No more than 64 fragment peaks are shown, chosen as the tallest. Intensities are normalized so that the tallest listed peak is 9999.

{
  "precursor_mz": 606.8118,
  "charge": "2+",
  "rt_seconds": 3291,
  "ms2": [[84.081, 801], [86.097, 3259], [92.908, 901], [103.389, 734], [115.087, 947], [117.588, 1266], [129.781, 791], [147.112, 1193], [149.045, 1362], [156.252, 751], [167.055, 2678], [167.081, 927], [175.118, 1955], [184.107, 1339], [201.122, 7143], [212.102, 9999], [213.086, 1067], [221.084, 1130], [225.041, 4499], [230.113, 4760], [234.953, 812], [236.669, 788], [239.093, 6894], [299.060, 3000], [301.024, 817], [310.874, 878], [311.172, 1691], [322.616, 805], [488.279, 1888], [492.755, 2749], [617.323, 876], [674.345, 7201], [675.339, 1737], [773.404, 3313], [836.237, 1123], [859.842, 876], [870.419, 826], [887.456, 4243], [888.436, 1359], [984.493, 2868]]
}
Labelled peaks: 175.118 = y1 | 488.279 = y4 | 617.323 = y5 | 674.345 = y6 | 773.404 = y7 | 887.456 = y8 | 984.493 = y9 | 492.755 = y9²⁺ | 870.419 = y8-NH3 | 201.122 = a2 | 311.172 = internal-PNV | 86.097 = immonium L/I
Sequence: DIPNVGEEALR
Assignment confidence: 99%
Lower-ranked matches: none in contention
Modified residues: none | Precursor mass error: -4.6 ppm | Matched intensity: 41% | Source protein: DNA-directed RNA polymerase subunit beta (rpoB, A0A0K2GAJ6) | Order taken from the database: D1-I2, E8-L10

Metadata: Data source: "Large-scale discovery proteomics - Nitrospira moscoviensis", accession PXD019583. Sample source (organism): Nitrospira moscoviensis. Deep discovery proteomics of the nitrite-oxidizing bacterium Nitrospira moscoviensis grown on nitrite in a membrane bioreactor, to confirm expression of a genome-scale metabolic model. A soluble/whole-cell protein digest was split into 8 high pH reversed-phase fractions, and a membrane protein fraction was digested with five protease schemes; each was injected in duplicate. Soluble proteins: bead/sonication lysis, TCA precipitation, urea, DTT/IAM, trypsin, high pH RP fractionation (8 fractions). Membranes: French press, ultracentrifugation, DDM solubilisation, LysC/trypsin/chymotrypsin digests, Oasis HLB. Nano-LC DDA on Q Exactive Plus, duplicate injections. Recorded for this sample: run type: fraction series; strain: M-1; genome: NZ_CP011801.1; material: cells; medium: NOB mineral salts medium with nitrite; setting: membrane bioreactor, steady state; extract: soluble protein fraction, high pH reversed-phase fractionated; fraction: high pH fraction 2. Digestion protease: trypsin.